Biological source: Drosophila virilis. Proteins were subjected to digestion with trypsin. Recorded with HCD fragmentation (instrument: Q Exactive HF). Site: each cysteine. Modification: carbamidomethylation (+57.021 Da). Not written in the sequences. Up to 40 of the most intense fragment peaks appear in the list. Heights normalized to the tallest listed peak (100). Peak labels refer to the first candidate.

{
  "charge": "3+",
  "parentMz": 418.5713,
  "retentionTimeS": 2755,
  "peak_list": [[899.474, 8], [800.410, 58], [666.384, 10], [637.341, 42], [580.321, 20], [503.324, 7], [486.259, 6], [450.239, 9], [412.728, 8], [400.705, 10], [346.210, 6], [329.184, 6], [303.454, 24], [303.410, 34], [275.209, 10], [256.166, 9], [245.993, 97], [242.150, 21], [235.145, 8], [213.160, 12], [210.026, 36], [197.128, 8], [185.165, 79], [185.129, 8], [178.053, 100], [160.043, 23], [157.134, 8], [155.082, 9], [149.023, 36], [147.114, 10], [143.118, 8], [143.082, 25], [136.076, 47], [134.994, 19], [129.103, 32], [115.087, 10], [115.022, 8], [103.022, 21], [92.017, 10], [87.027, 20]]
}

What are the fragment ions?
129.103 (y(1)-H2O), 136.076 (imm Y), 147.114 (y(1)), 185.165 (a(2)), 213.160 (b(2)), 242.150 (internal-AAV), 256.166 (internal-LAA), 329.184 (y(3)-NH3), 346.210 (y(3)), 400.705 (y(7)++), 450.239 (y(8)++), 580.321 (y(5)), 637.341 (y(6)), 800.410 (y(7)), 899.474 (y(8))

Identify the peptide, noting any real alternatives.
#1 VLAAVYGPHQAK (high, 99%)